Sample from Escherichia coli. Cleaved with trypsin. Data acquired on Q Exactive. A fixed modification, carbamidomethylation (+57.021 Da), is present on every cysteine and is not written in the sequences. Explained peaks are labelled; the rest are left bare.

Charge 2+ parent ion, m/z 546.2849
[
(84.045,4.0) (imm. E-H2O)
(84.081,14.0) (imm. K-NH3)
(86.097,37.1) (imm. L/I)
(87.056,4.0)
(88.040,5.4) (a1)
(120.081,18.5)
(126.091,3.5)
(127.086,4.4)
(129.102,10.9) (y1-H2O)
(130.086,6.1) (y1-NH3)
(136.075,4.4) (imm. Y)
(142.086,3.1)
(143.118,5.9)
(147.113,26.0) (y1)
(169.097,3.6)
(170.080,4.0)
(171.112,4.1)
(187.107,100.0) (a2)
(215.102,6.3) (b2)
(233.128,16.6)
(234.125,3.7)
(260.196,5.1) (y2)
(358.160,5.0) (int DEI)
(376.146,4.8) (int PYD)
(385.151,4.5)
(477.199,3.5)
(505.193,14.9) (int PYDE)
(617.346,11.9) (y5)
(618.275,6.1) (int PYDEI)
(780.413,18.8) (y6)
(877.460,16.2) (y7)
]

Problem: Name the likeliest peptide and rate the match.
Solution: DVPYDEIIK
Confidence: 99%
Alternative assignments: n/a